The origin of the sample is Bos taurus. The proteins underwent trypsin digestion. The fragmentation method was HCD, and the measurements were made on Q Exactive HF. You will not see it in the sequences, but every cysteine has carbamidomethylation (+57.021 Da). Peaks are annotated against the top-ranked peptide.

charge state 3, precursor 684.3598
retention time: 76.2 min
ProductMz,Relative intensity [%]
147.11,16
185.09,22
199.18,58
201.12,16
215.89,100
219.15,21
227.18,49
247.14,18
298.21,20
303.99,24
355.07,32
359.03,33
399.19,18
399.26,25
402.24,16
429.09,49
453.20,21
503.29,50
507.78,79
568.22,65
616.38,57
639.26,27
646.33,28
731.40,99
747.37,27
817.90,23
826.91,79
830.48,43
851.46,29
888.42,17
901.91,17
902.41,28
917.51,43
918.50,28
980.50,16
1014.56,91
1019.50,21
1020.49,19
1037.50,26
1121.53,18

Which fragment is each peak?
- 731.40: y6
- 1014.56: y9
- 507.78: y9^2
- 826.91: y15^2
- 568.22: internal-PPEED
- 199.18: a2
- 616.38: y5
- 503.29: y4
- 227.18: b2
- 917.51: y8
- 830.48: y7
- 851.46: b8
- 639.26: internal-PPEEDA
- 1037.50: b10
- 399.26: b4
- 817.90: y15-H2O^2
- 185.09: internal-PS
- 453.20: internal-PPEE
- 1019.50: b10-H2O
- 298.21: b3
- 399.19: internal-PSVD
- 402.24: y3

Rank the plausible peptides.
  ILATPPEEDAPSVDITNIR: 0.99

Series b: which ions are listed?
b2, b3, b4, b8 and b10.

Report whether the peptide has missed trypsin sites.
No, none.

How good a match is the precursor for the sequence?
That is an error of -0.3 ppm, since the calculated m/z is 684.3600.

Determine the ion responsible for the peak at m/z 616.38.
The ion y5 accounts for m/z 616.38: the last 5 residues (ITNIR), charge 1+.